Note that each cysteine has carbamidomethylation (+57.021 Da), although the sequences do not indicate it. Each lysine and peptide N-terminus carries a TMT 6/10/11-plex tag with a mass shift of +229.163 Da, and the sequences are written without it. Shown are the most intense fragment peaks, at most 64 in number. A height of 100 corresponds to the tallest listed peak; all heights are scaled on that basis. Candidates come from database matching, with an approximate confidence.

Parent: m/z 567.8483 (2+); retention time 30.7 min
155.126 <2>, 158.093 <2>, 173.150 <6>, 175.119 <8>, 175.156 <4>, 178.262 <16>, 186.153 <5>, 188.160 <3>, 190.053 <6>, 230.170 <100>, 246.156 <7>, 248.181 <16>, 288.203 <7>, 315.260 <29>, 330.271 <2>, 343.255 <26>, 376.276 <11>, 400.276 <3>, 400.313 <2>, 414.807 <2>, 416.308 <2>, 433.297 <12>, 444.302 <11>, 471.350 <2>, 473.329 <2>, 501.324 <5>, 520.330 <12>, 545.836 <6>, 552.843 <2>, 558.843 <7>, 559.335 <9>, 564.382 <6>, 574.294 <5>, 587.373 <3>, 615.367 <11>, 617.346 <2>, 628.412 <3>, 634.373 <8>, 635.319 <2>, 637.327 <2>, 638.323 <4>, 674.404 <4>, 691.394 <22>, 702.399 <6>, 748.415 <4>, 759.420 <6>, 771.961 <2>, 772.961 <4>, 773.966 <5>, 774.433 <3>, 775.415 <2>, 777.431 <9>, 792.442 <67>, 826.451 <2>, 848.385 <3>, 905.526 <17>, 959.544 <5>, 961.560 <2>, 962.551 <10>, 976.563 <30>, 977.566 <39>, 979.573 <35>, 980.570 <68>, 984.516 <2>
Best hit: ITGNSGK
Confidence: firm, 99%
Other candidates: n/a
Modifications: only the fixed ones
Elemental formula: C43[13C]8H89N11[15N]2O15
Mass error: +0.9 ppm
Measured neutral mass: 1133.682 Da
Order taken from the database: none
Fragment ions: y1 +K (376.276); y2 +G (433.297); y3 +S (520.330); y4 +N (634.373); y5 +G (691.394); y6 +T (792.442); b1 +I (343.255); b2 +T (444.302); b3 +G (501.324); b4 +N (615.367); b5 +S (702.399); b6 +G (759.420); y4-17 (617.346); y6-18 (774.433); y6-17 (775.415); a1 (315.260); a2 (416.308); a3 (473.329); a4 (587.373); a5 (674.404); parent-18^2+ (558.843); parent-17^2+ (559.335); whole tag (230.170)

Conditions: The analysed material came from Cricetulus griseus. Protein cleavage by trypsin. The peptide ions were fragmented by HCD; the mass spectrometer was Orbitrap Fusion Lumos.